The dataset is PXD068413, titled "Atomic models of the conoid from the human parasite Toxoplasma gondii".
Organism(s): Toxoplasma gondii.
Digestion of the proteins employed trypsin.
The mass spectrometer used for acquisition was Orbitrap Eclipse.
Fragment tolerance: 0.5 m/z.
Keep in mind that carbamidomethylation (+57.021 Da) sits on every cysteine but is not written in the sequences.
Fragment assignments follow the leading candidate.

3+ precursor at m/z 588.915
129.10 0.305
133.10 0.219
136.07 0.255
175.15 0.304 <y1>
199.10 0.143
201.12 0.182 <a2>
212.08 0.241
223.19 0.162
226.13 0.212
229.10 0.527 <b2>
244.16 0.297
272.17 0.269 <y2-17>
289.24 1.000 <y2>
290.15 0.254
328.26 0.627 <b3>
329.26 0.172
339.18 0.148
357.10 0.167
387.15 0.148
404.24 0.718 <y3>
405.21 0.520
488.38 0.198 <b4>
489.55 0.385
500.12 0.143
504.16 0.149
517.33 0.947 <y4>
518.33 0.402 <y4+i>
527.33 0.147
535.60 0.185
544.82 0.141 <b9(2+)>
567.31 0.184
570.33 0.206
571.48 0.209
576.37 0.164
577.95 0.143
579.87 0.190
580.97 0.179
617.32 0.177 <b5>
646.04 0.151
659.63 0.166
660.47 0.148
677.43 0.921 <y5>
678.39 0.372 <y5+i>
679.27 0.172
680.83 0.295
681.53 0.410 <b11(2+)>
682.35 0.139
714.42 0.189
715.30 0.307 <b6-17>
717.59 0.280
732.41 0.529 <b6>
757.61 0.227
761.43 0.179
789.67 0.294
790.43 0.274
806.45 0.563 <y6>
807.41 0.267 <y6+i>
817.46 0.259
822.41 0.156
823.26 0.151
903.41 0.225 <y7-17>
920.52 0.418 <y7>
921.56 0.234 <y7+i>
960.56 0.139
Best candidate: NNVCEDINECLDNR [99%]
Modified residues: only the fixed ones
Theoretical neutral mass: 1763.7203 Da
From protein: Microneme protein MIC7 (MIC7, A0A125YX17)
Residues: 94-107
Observed mass: 1763.723 Da